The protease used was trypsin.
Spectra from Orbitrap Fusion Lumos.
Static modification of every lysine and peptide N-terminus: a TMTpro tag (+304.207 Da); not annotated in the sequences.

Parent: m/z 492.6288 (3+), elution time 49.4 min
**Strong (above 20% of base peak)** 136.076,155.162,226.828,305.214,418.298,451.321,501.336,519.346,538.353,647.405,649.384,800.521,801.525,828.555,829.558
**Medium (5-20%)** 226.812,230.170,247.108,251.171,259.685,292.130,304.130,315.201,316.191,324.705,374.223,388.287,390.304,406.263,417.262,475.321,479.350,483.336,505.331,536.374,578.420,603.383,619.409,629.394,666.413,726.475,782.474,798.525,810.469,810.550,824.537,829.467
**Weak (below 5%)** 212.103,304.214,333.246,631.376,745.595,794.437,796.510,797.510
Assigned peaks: 451.321 y1, 538.353 y2, 666.413 y3, 829.467 y4, 418.298 b1, 519.346 b2, 647.405 b3, 810.469 b4, 649.384 y3-NH3, 324.705 y3-H2O++, 501.336 b2-H2O, 629.394 b3-H2O, 390.304 a1, 619.409 a3, 782.474 a4, 292.130 int. QY, 136.076 immonium Y, 305.214 whole tag
Best candidate: LTQYQSK, confident, 98%
Modified residues: only the fixed ones
Intensity explained: 59%
Bonds covered: 6 of 6
Order not fixed by the main ion series: none